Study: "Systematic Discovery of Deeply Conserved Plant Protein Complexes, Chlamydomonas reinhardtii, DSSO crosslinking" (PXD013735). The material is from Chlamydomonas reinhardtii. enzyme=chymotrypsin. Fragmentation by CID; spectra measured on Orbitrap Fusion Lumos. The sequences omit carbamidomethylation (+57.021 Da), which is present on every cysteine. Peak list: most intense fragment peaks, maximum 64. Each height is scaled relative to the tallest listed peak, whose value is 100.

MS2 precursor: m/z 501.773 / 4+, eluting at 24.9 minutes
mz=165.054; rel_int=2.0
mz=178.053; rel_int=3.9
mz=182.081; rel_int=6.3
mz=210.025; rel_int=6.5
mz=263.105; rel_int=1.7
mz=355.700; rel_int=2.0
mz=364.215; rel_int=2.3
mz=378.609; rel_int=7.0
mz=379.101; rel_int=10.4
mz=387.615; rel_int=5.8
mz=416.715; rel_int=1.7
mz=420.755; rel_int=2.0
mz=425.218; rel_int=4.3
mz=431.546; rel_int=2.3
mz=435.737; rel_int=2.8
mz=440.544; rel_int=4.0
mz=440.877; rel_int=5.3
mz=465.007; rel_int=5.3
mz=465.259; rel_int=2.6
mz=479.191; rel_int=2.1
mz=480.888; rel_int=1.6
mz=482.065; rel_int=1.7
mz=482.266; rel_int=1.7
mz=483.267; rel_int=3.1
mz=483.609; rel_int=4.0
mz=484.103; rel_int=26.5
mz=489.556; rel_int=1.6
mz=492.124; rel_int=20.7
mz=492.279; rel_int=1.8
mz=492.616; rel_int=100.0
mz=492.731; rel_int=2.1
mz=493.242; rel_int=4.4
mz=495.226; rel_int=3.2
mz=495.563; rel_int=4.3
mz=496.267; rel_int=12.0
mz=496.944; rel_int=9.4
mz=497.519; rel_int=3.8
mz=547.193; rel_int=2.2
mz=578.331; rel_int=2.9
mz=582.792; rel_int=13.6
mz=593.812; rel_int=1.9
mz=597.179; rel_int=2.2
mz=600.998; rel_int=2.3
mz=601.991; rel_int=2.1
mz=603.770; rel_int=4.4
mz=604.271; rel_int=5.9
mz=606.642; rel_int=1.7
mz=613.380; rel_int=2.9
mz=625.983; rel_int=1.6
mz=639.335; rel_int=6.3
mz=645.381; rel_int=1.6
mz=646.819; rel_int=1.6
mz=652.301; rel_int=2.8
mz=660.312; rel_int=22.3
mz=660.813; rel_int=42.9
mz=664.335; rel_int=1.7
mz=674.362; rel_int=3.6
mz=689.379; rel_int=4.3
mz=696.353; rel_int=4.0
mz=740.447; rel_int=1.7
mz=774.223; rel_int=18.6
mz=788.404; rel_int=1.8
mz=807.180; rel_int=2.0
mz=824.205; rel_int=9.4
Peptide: SLRQKNISLDQERRNF (90%)
Modified residues: none
Chemical formula: C84H142N30O27
Theoretical neutral mass: 2003.0661 Da
Intensity explained: 11%
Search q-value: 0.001
Residues the ladder does not order: S1-L2, R3-K5, S8-D10, Q11-F16
Ions assigned: 425.218: y6^2; 582.792: y9^2; 639.335: y10^2; 696.353: y11^2; 601.991: y14^3; 613.380: b5; 364.215: b6^2; 420.755: b7^2; 578.331: b10^2; 263.105: y2-NH3; 355.700: b6-NH3^2; 497.519: p-NH3^4